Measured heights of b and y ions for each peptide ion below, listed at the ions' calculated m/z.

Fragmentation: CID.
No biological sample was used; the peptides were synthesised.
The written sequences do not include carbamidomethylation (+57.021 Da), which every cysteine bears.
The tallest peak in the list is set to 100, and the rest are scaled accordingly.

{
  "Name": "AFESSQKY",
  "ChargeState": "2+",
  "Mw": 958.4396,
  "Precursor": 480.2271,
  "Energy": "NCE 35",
  "peaks": {"182.081": [23, "y1"],"219.113": [55, "b2"],"310.176": [12, "y2"],"348.155": [16, "b3"],"371.174": [5, "y6++"],"389.690": [10, "b7++"],"435.187": [10, "b4"],"438.235": [7, "y3"],"444.709": [10, "y7++"],"522.219": [3, "b5"],"525.267": [16, "y4"],"612.299": [59, "y5"],"650.278": [14, "b6"],"741.341": [100, "y6"],"778.373": [40, "b7"],"888.410": [2, "y7"]}
}

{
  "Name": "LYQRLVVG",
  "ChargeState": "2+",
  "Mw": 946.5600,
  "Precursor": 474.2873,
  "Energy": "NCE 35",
  "peaks": {"175.108": [21, "y2"],"274.176": [2, "y3"],"277.155": [7, "b2"],"387.260": [28, "y4"],"405.213": [2, "b3"],"417.745": [2, "y7++"],"436.771": [100, "b7++"],"543.361": [5, "y5"],"561.314": [2, "b4"],"671.420": [17, "y6"],"674.398": [4, "b5"],"773.467": [68, "b6"]}
}

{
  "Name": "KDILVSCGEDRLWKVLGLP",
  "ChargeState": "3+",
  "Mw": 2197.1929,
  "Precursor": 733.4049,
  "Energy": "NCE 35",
  "peaks": {"229.155": [2, "y2"],"244.129": [3, "b2"],"357.213": [4, "b3"],"399.260": [2, "y4"],"470.297": [6, "b4"],"498.329": [2, "y5"],"501.750": [1, "b9++"],"541.348": [6, "y9++"],"559.263": [2, "b10++"],"569.366": [13, "b5"],"598.861": [12, "y10++"],"626.424": [5, "y6"],"637.314": [11, "b11++"],"656.398": [7, "b6"],"663.382": [4, "y11++"],"691.893": [6, "y12++"],"693.856": [21, "b12++"],"771.909": [5, "y13++"],"786.896": [54, "b13++"],"812.503": [5, "y7"],"815.424": [16, "y14++"],"816.428": [13, "b7"],"850.943": [20, "b14++"],"864.959": [20, "y15++"],"873.450": [3, "b8"],"900.477": [17, "b15++"],"921.501": [21, "y16++"],"925.587": [4, "y8"],"957.019": [24, "b16++"],"978.043": [37, "y17++"],"985.530": [22, "b17++"],"1002.492": [7, "b9"],"1035.556": [56, "y18++"],"1042.072": [100, "b18++"],"1081.688": [4, "y9"],"1117.519": [5, "b10"],"1572.784": [2, "b13"]}
}

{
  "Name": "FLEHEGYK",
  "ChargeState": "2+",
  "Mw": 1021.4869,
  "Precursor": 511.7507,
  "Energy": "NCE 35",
  "peaks": {"147.113": [3, "y1"],"261.160": [23, "b2"],"310.176": [6, "y2"],"328.656": [10, "b5++"],"357.166": [6, "b6++"],"367.198": [15, "y3"],"381.674": [5, "y6++"],"390.202": [10, "b3"],"438.217": [35, "y7++"],"438.698": [3, "b7++"],"496.240": [33, "y4"],"527.261": [6, "b4"],"633.299": [33, "y5"],"656.304": [12, "b5"],"713.325": [8, "b6"],"762.342": [100, "y6"],"875.426": [8, "y7"],"876.389": [15, "b7"]}
}

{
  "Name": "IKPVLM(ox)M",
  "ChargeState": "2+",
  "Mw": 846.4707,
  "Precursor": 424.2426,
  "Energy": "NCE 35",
  "peaks": {"150.058": [6, "y1"],"242.186": [38, "b2"],"297.094": [9, "y2"],"349.717": [10, "b6++"],"410.178": [10, "y3"],"438.307": [3, "b4"],"551.392": [6, "b5"],"606.299": [100, "y5"],"698.427": [15, "b6"],"734.394": [4, "y6"]}
}

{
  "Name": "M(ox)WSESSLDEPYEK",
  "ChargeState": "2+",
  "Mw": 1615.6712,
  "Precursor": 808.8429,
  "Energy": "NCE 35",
  "peaks": {"276.155": [4, "y2"],"334.122": [33, "b2"],"390.674": [5, "y6++"],"421.154": [12, "b3"],"439.219": [4, "y3"],"490.732": [1, "y8++"],"534.248": [2, "y9++"],"536.271": [100, "y4"],"550.197": [12, "b4"],"598.770": [1, "y10++"],"637.229": [8, "b5"],"642.286": [2, "y11++"],"665.314": [38, "y5"],"724.261": [4, "b6"],"735.325": [4, "y12++"],"780.341": [49, "y6"],"837.345": [6, "b7"],"893.425": [24, "y7"],"952.372": [23, "b8"],"980.457": [38, "y8"],"1067.489": [58, "y9"],"1081.414": [30, "b9"],"1178.467": [6, "b10"],"1196.532": [33, "y10"],"1283.564": [69, "y11"],"1341.530": [3, "b11"],"1469.643": [3, "y12"],"1470.573": [9, "b12"]}
}

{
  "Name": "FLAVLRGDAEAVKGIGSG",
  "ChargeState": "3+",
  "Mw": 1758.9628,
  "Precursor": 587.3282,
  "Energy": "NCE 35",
  "peaks": {"220.093": [2, "y3"],"261.160": [14, "b2"],"332.197": [5, "b3"],"344.703": [1, "y8++"],"390.198": [4, "y5"],"431.265": [4, "b4"],"436.753": [2, "b8++"],"444.743": [1, "y10++"],"472.272": [3, "b9++"],"518.293": [9, "y6"],"530.767": [2, "y12++"],"536.793": [8, "b10++"],"544.349": [1, "b5"],"572.311": [7, "b11++"],"608.818": [6, "y13++"],"617.362": [10, "y7"],"621.846": [3, "b12++"],"665.360": [15, "y14++"],"685.893": [4, "b13++"],"688.399": [10, "y8"],"700.450": [2, "b6"],"714.894": [27, "y15++"],"750.412": [100, "y16++"],"770.946": [29, "b15++"],"799.457": [6, "b16++"],"806.954": [5, "y17++"],"817.441": [3, "y9"],"842.973": [5, "b17++"],"872.499": [2, "b8"],"888.479": [2, "y10"],"943.536": [2, "b9"],"1072.579": [2, "b10"],"1143.616": [1, "b11"],"1242.684": [3, "b12"]}
}

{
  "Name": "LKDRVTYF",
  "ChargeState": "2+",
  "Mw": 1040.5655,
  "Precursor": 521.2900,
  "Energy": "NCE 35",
  "peaks": {"166.086": [10, "y1"],"242.186": [8, "b2"],"329.150": [23, "y2"],"357.213": [10, "b3"],"430.197": [29, "y3"],"438.751": [100, "b7++"],"464.748": [31, "y7++"],"513.314": [30, "b4"],"612.383": [14, "b5"],"685.367": [14, "y5"],"713.430": [18, "b6"],"800.394": [51, "y6"],"876.494": [25, "b7"],"928.489": [3, "y7"]}
}

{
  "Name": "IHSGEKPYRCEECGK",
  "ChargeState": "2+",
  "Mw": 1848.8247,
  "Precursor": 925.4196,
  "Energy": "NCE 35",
  "peaks": {"338.182": [8, "b3"],"364.165": [10, "y3"],"493.208": [4, "y4"],"524.246": [17, "b5"],"534.783": [3, "b9++"],"622.250": [3, "y5"],"652.341": [19, "b6"],"663.800": [9, "y10++"],"679.320": [3, "b11++"],"743.841": [7, "b12++"],"756.832": [3, "y12++"],"800.348": [57, "y13++"],"823.856": [7, "b13++"],"852.367": [12, "b14++"],"868.878": [55, "y14++"],"912.457": [5, "b8"],"938.382": [5, "y7"],"1068.558": [6, "b9"],"1101.445": [6, "y8"],"1198.498": [100, "y9"],"1228.589": [3, "b10"],"1326.593": [20, "y10"],"1357.632": [10, "b11"],"1455.635": [2, "y11"],"1486.674": [23, "b12"],"1512.657": [18, "y12"],"1599.689": [22, "y13"]}
}

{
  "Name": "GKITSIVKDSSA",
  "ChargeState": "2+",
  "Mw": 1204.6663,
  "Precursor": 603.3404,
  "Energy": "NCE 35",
  "peaks": {"177.087": [2, "y2"],"186.124": [18, "b2"],"264.119": [5, "y3"],"299.208": [30, "b3"],"300.689": [6, "b6++"],"360.200": [2, "y7++"],"379.146": [3, "y4"],"400.255": [24, "b4"],"403.716": [1, "y8++"],"414.271": [2, "b8++"],"454.240": [13, "y9++"],"471.785": [12, "b9++"],"487.287": [25, "b5"],"507.241": [54, "y5"],"510.782": [9, "y10++"],"515.301": [11, "b10++"],"558.817": [46, "b11++"],"574.830": [10, "y11++"],"606.309": [2, "y6"],"699.440": [40, "b7"],"719.393": [34, "y7"],"806.425": [56, "y8"],"827.535": [13, "b8"],"907.473": [100, "y9"],"942.562": [13, "b9"],"1020.557": [61, "y10"],"1029.594": [10, "b10"]}
}